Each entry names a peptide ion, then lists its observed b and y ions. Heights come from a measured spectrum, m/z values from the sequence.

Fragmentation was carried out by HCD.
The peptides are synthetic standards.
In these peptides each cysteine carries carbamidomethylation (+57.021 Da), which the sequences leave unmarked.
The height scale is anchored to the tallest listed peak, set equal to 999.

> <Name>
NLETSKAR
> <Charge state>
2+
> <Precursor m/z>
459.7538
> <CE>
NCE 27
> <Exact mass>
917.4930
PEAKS
175.1190  70 (y1),
228.1343  360 (b2),
246.1561  30 (y2),
281.6690  20 (y5++),
346.1903  120 (y6++),
357.1768  100 (b3),
374.2510  40 (y3),
402.7323  180 (y7++),
461.2831  120 (y4),
562.3307  420 (y5),
691.3734  999 (y6),
804.4574  30 (y7)
$$$$

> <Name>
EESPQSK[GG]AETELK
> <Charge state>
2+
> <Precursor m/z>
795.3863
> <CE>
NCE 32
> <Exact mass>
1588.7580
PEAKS
147.1128  220 (y1),
259.0925  130 (b2),
260.1969  280 (y2),
490.2871  150 (y4),
619.3297  110 (y5),
622.8277  999 (y10++),
666.3437  260 (y11++),
690.3668  300 (y6),
932.5048  140 (y7),
1019.5367  529 (y8),
1147.5953  160 (y9),
1244.6481  330 (y10),
1331.6802  60 (y11)
$$$$

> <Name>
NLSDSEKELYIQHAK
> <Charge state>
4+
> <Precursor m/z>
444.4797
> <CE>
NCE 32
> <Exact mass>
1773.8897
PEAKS
147.1128  839 (y1),
218.1499  380 (y2),
228.1343  240 (b2),
298.6794  290 (y5++),
315.1663  80 (b3),
355.2088  649 (y3),
380.2110  380 (y6++),
449.2419  160 (y11+++),
483.2674  719 (y4),
487.5842  130 (y12+++),
501.2744  100 (y8++),
516.5948  180 (y13+++),
519.9230  120 (b13+++),
565.3218  210 (y9++),
596.3515  999 (y5),
673.3591  410 (y11++),
730.8726  160 (y12++),
759.4148  609 (y6),
774.3887  250 (y13++),
872.4988  200 (y7),
1001.5414  180 (y8)
$$$$

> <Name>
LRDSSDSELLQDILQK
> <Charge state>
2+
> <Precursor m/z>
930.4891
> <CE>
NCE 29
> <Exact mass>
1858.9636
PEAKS
147.1128  420 (y1),
275.1714  380 (y2),
385.2194  140 (b3),
388.2554  589 (y3),
501.3395  330 (y4),
502.2382  100 (b9++),
616.3665  160 (y5),
674.3104  490 (b6),
680.3230  619 (b12++),
736.8650  100 (b13++),
744.4250  140 (y6),
857.5091  120 (y7),
890.3850  440 (b8),
1003.4691  579 (b9),
1116.5531  519 (b10),
1186.6677  230 (y10),
1244.6117  250 (b11),
1359.6387  999 (b12),
1472.7228  410 (b13),
1585.8068  539 (b14),
1713.8654  160 (b15)
$$$$

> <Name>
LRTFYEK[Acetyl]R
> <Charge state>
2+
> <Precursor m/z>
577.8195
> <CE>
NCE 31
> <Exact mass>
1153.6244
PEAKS
175.1190  340 (y1),
270.1924  170 (b2),
345.2245  999 (y2),
371.2401  60 (b3),
474.2671  110 (y3),
490.7636  50 (b7++),
518.3085  70 (b4),
521.2775  140 (y7++),
637.3304  270 (y4),
681.3719  190 (b5),
784.3988  250 (y5),
810.4145  999 (b6),
885.4465  839 (y6),
980.5200  260 (b7)
$$$$

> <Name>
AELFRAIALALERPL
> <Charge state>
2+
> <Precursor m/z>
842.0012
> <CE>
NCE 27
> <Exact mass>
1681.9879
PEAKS
201.0870  60 (b2),
229.1547  180 (y2),
314.1711  60 (b3),
385.2558  190 (y3),
493.2951  20 (b9++),
514.2984  20 (y4),
528.8137  20 (b10++),
617.3406  80 (b5),
627.3824  60 (y5),
685.4194  20 (y12++),
698.4196  70 (y6),
727.9276  999 (b13++),
741.9614  719 (y13++),
776.4539  30 (b14++),
811.5036  60 (y7),
872.4988  30 (b8),
882.5407  100 (y8),
985.5829  40 (b9),
995.6248  50 (y9),
1056.6200  50 (b10),
1066.6619  120 (y10),
1169.7041  40 (b11),
1298.7467  160 (b12)
$$$$

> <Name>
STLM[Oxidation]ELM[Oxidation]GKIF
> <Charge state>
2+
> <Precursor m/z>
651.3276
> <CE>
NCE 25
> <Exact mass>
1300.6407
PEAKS
166.0863  440 (y1),
189.0870  260 (b2),
279.1703  689 (y2),
302.1711  130 (b3),
407.2653  70 (y3),
449.2065  290 (b4),
464.2867  470 (y4),
500.7457  140 (y8++),
512.2461  999 (b9++),
557.2878  759 (y9++),
568.7881  689 (b10++),
578.2490  170 (b5),
607.8116  50 (y10++),
611.3221  310 (y5),
691.3331  300 (b6),
724.4062  220 (y6),
838.3685  390 (b7),
853.4488  350 (y7),
895.3900  150 (b8),
1000.4842  509 (y8),
1023.4849  889 (b9),
1113.5682  200 (y9),
1136.5690  330 (b10)
$$$$

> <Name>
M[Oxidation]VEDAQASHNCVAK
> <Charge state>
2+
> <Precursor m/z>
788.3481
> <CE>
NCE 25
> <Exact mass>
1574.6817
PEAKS
147.1128  166 (y1),
218.1499  416 (y2),
247.1111  749 (b2),
317.2183  83 (y3),
376.1537  416 (b3),
477.2490  250 (y4),
491.1806  666 (b4),
562.2177  416 (b5),
591.2919  333 (y5),
600.7750  83 (y11++),
630.2426  166 (b11++),
665.2962  999 (y12++),
690.2763  333 (b6),
715.2953  333 (b13++),
728.3508  333 (y6),
761.3134  333 (b7),
815.3829  916 (y7),
886.4200  916 (y8),
985.4044  166 (b9),
1014.4785  666 (y9),
1085.5156  749 (y10),
1099.4473  166 (b10),
1200.5426  583 (y11),
1329.5852  583 (y12),
1358.5464  333 (b12),
1429.5835  83 (b13)
$$$$

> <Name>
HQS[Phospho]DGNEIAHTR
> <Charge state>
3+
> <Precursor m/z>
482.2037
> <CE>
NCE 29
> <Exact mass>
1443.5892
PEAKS
175.1190  80 (y1),
207.1164  110 (y3++),
242.6350  130 (y4++),
266.1248  120 (b2),
276.1666  110 (y2),
299.1770  70 (y5++),
360.1109  20 (b6++),
413.2256  340 (y3),
424.6322  70 (b7++),
433.1231  10 (b3),
449.2305  50 (y8++),
484.2627  999 (y4),
506.7440  20 (y9++),
548.1501  70 (b4),
597.3467  230 (y5),
605.1715  50 (b5),
635.7460  30 (b11++),
719.2145  270 (b6),
726.3893  70 (y6),
848.2571  440 (b7),
961.3411  20 (b8),
1032.3782  20 (b9)
$$$$

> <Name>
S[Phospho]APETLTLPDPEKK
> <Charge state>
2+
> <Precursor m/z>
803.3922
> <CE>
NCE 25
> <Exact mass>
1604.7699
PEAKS
147.1128  40 (y1),
275.2078  100 (y2),
501.3031  320 (y4),
566.1858  20 (b5),
571.3268  10 (y10++),
616.3301  10 (y5),
684.3745  999 (y12++),
713.3828  410 (y6),
719.8930  150 (y13++),
826.4669  130 (y7),
927.5146  240 (y8),
1040.5986  100 (y9),
1105.4813  40 (b10),
1141.6464  100 (y10),
1270.6890  60 (y11),
1367.7417  10 (y12)
$$$$